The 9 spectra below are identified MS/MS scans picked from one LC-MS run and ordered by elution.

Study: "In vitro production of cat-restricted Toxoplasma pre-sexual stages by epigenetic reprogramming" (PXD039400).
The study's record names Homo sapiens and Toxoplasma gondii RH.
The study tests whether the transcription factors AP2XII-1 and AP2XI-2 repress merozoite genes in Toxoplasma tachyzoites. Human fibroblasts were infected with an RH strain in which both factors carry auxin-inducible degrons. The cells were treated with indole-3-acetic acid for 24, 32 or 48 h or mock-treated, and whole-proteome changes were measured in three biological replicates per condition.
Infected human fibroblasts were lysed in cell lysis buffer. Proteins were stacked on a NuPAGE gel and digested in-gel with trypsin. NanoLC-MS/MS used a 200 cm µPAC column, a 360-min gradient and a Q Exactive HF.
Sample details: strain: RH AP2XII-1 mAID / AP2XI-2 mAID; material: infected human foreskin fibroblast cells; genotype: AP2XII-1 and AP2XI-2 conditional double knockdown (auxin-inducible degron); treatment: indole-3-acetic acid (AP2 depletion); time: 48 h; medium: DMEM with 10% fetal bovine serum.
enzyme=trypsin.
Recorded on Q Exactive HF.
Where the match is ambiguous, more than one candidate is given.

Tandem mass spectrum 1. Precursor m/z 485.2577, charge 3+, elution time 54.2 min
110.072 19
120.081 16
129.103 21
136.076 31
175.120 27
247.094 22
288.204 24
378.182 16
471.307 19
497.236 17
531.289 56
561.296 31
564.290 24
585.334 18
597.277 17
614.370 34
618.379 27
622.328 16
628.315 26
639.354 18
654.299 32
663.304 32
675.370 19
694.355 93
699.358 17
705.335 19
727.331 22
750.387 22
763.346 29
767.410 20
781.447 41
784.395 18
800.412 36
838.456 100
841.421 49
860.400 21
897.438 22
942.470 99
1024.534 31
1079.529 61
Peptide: TNLTWAQQHVQK
Estimated confidence: highly likely, 90%
Precursor error: +2.7 ppm
Cleavages seen: 4 of 11
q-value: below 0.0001
Organism: Toxoplasma gondii
Explained peaks: 110.07 [imm. H]; 129.10 [y1-H2O]; 622.33 [y5-NH3]; 639.35 [y5]; 750.39 [y6-NH3]; 767.41 [y6]; 838.46 [y7]; 1024.53 [y8]

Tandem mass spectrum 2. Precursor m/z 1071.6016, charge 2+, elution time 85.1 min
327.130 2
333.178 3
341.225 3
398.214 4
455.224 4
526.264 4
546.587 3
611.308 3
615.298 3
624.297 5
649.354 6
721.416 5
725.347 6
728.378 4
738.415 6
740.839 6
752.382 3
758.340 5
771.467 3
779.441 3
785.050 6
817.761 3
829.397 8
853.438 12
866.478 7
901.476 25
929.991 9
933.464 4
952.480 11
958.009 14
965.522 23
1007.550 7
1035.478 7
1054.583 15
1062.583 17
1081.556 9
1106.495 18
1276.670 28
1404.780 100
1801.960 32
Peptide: VIAGPGDKPLIEVTYQGEKK
Estimated confidence: highly likely, 90%
Precursor error: +7.2 ppm
Cleavages seen: 7 of 19
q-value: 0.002
Organism: Toxoplasma gondii
Explained peaks: 327.13 [internal GPGD]; 738.42 [b8]; 752.38 [y6]; 853.44 [y7]; 901.48 [y16++]; 929.99 [y17++]; 965.52 [y18++]; 1062.58 [parent-H2O++]; 1081.56 [y9]; 1404.78 [y12]; 1801.96 [y16]

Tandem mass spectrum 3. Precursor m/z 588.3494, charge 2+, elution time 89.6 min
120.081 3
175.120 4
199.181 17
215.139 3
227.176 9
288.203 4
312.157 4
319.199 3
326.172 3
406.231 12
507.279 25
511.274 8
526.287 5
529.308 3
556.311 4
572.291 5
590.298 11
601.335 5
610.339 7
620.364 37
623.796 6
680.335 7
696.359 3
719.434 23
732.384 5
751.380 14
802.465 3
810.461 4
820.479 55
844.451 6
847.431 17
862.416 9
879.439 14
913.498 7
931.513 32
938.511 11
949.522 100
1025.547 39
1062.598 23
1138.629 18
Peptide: LLETVLTSTAK
Estimated confidence: almost certain, 99%
Precursor error: +2.8 ppm
Cleavages seen: 8 of 10
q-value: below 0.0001
Organism: Toxoplasma gondii
Explained peaks: 199.18 [a2]; 215.14 [internal LT]; 227.18 [b2]; 319.20 [y3]; 406.23 [y4]; 507.28 [y5]; 620.36 [y6]; 719.43 [y7]; 802.47 [y8-H2O]; 820.48 [y8]; 931.51 [y9-H2O]; 949.52 [y9]; 1062.60 [y10]

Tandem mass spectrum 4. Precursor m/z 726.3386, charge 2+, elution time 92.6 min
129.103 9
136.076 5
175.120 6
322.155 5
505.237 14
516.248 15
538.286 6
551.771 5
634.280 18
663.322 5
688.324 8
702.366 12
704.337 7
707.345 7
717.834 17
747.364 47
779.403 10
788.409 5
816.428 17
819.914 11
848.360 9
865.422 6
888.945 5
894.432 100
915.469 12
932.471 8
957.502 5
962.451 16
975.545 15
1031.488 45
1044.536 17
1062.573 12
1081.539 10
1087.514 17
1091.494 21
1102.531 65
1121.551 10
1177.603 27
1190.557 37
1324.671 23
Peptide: WYAHFLEGGSER
Estimated confidence: almost certain, 99%
Precursor error: -0.2 ppm
Cleavages seen: 7 of 11
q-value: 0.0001
Organism: Toxoplasma gondii
Explained peaks: 136.08 [imm. Y]; 175.12 [y1]; 322.16 [a2]; 505.24 [y5]; 516.25 [y9++]; 551.77 [y10++]; 634.28 [y6]; 717.83 [parent-NH3++]; 747.36 [y7]; 894.43 [y8]; 1031.49 [y9]; 1102.53 [y10]

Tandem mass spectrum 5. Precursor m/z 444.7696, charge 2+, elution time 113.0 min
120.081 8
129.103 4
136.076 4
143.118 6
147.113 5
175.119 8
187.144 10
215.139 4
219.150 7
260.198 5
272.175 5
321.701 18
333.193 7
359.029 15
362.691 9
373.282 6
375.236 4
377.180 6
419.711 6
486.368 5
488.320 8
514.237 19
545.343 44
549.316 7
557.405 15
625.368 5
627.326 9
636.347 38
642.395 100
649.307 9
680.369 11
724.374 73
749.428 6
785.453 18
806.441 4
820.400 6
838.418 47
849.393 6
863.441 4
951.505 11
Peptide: VFPGLSIR
Estimated confidence: almost certain, 99%
Precursor error: +2.0 ppm
Cleavages seen: 5 of 7
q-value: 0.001
Organism: Toxoplasma gondii
Explained peaks: 120.08 [imm. F]; 175.12 [y1]; 219.15 [a2]; 321.70 [y6++]; 375.24 [y3]; 488.32 [y4]; 545.34 [y5]; 625.37 [y6-NH3]; 642.40 [y6]

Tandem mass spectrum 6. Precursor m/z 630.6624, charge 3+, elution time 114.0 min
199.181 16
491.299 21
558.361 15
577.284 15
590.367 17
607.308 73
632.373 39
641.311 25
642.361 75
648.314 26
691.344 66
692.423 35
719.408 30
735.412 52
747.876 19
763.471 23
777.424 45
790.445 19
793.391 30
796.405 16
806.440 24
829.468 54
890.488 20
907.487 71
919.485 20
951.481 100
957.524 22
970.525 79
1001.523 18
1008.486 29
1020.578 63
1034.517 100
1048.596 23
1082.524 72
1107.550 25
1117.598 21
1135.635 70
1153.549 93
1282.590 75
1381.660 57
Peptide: QVAPLVEAMSEKPEYAK
Estimated confidence: almost certain, 99%
Precursor error: +2.6 ppm
Cleavages seen: 9 of 16
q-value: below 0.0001
Organism: Toxoplasma gondii
Explained peaks: 491.30 [b5-H2O]; 577.28 [y10++]; 590.37 [b6-H2O]; 607.31 [y5]; 691.34 [y12++]; 719.41 [b7-H2O]; 735.41 [y6]; 747.88 [y13++]; 790.45 [b8-H2O]; 796.41 [y14++]; 951.48 [y8]; 1082.52 [y9]; 1153.55 [y10]; 1282.59 [y11]; 1381.66 [y12]

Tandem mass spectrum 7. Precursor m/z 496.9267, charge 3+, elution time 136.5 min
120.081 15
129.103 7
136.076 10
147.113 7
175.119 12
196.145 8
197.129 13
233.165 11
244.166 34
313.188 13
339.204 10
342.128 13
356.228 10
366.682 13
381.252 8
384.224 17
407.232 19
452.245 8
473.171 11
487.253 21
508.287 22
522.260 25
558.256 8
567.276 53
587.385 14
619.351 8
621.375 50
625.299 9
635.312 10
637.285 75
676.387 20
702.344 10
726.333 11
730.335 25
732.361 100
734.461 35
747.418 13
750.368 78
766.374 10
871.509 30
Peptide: DTQMAAHILGIYR
Estimated confidence: highly likely, 90%
Precursor error: +1.9 ppm
Cleavages seen: 5 of 12
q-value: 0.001
Organism: Toxoplasma gondii
Explained peaks: 136.08 [imm. Y]; 175.12 [y1]; 508.29 [y4]; 621.38 [y5]; 734.46 [y6]; 871.51 [y7]

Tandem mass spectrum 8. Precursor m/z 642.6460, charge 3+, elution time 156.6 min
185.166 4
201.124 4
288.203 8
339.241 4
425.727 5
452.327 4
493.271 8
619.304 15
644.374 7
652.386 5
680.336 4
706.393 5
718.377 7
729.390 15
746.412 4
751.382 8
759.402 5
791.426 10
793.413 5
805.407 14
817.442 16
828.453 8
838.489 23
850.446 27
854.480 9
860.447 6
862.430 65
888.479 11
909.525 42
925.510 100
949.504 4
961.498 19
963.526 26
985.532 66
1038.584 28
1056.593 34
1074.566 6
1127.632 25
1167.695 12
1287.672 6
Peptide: YTSEASC(cam)AFASVQHLVR
Estimated confidence: highly likely, 90%
Precursor error: +3.1 ppm
Cleavages seen: 6 of 16
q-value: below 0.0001
Explained peaks: 652.39 [y5]; 838.49 [y7]; 909.53 [y8]; 1038.58 [y9-H2O]; 1056.59 [y9]; 1127.63 [y10]; 1287.67 [y11]
Probably mixed in: GKEDHIAVLVGSVTDDIR (3+), giving 288.20 [y2]; 619.30 [y5]; 680.34 [b6]; 718.38 [y6]; 805.41 [y7]; 850.45 [b8]; 862.43 [y8]; 961.50 [y9]; 963.53 [b9]

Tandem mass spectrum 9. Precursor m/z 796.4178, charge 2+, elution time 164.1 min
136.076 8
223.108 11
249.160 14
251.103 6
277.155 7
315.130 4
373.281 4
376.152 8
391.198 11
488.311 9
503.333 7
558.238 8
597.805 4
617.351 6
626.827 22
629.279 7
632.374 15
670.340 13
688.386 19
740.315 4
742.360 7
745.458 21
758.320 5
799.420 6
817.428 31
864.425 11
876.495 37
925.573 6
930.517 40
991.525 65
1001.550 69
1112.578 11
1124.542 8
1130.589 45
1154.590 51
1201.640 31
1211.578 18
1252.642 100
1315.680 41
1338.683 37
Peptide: LYNAEALEAEDILK
Estimated confidence: almost certain, 99%
Precursor error: +4.4 ppm
Cleavages seen: 10 of 13
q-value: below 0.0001
Organism: Toxoplasma gondii
Explained peaks: 136.08 [imm. Y]; 249.16 [a2]; 277.16 [b2]; 315.13 [internal NAE]; 373.28 [y3]; 391.20 [b3]; 488.31 [y4]; 617.35 [y5]; 688.39 [y6]; 799.42 [y7-H2O]; 817.43 [y7]; 930.52 [y8]; 1001.55 [y9]; 1112.58 [y10-H2O]; 1130.59 [y10]; 1201.64 [y11]; 1315.68 [y12]
Probably mixed in: SYSPYDMLESIRK (2+), giving 251.10 [b2]; 503.33 [y4]; 632.37 [y5]; 745.46 [y6]; 876.50 [y7]; 991.53 [y8]; 1154.59 [y9]